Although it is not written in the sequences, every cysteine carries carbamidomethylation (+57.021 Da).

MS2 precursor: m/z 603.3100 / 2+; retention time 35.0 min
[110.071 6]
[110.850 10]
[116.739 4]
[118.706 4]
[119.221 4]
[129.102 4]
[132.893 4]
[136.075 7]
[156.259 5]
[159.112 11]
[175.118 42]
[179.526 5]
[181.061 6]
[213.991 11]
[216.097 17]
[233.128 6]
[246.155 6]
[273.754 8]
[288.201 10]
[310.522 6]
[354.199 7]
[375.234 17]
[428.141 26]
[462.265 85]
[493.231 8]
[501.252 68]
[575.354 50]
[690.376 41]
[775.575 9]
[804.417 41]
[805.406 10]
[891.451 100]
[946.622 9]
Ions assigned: 175.12 is y1+, 288.20 is y2+, 375.23 is y3+, 462.27 is y4+, 575.35 is y5+, 690.38 is y6+, 804.42 is y7+, 891.45 is y8+, 501.25 is y9-H2O++, 159.11 is a2+, 216.10 is internal-SQ
Potential peptides: {"VSQSNDLSSLR": "secure, 99%"}
Chemical formula: C48H84N16O20 | Precursor mass error: +0.6 ppm | Backbone bonds with an ion: 8 of 10 | Protein's organism: Homo sapiens | Neutral mass: 1204.605 Da | Stretches of unproven order: V1-Q3

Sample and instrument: Species of origin: Homo sapiens. Fragmentation type: HCD.